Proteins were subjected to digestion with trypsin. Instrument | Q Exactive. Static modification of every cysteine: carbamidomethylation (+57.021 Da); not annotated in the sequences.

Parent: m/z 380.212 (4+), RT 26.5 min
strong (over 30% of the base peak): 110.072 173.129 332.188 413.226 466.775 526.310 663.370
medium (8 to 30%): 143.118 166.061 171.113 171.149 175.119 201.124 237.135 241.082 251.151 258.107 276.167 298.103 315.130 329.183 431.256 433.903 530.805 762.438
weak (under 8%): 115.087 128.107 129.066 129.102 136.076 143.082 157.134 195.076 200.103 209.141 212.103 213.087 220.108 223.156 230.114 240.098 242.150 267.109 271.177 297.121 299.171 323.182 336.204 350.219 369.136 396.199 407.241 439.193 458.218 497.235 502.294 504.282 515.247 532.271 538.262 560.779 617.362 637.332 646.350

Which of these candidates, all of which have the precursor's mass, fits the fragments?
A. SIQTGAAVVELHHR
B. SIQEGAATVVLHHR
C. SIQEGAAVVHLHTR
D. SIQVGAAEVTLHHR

Best fit: C
Matched b and y ions per candidate: 3 for A, 9 for B, 14 for C and 6 for D.

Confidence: 99%
Annotated peaks:
ion	m/z
a2	173.129
y5++	332.188
y4	526.310
y5	663.370
y3	413.226
immonium H	110.072
y8++	466.775
y6	762.438
internal AV-CO	143.118
y7++	431.256
b2	201.124
y1	175.119
internal VH	237.135
internal AV	171.113
internal HL	251.151
y2	276.167
internal QE	258.107
internal QEG	315.130
y10++	530.805
b3	329.183
internal GAA	200.103
internal GA	129.066
internal HL-CO	223.156
internal AA-CO	115.087
internal VVH	336.204
y9++	502.294
internal IQ	242.150
b5	515.247
internal QE-H2O	240.098
internal AVVH	407.241
internal QEG-H2O	297.121
internal VH-CO	209.141
internal QE-CO	230.114
internal VHL	350.219
internal GAAV	299.171
internal AA	143.082
y5-H2O++	323.182
b5-H2O	497.235
y3-NH3	396.199